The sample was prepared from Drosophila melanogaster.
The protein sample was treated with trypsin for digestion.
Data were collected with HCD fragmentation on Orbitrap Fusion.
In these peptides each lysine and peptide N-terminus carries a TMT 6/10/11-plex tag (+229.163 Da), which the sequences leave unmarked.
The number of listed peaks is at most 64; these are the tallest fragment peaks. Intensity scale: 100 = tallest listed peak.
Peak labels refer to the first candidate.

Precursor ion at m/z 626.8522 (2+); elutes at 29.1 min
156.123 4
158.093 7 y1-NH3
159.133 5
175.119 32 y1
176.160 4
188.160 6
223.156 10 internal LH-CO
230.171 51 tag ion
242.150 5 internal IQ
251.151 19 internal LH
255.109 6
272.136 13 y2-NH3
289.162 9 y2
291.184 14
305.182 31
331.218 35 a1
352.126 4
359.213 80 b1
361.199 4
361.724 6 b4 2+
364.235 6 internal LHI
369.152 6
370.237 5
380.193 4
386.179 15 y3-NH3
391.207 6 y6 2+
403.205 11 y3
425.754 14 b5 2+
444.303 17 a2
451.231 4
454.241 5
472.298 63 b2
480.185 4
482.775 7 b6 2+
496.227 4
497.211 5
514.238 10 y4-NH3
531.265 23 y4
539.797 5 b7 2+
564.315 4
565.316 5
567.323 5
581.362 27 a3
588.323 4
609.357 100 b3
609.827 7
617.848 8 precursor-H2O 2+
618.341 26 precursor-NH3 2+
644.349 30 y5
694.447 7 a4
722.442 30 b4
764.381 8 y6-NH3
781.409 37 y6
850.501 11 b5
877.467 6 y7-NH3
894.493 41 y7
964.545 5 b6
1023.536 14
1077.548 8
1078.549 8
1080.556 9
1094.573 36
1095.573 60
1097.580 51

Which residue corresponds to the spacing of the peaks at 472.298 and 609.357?
The two peaks differ by 137.059; this matches histidine (H), residue mass 137.059.

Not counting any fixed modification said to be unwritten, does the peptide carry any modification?
No, there is none to report.

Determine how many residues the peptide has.
Residue count: 8.

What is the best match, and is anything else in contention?
* ELHIQNNR: 99%

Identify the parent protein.
Ras suppressor protein 1 (ics, Q9V428), residues 194 to 201.

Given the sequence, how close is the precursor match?
Expected m/z 626.8516; deviation +0.9 ppm.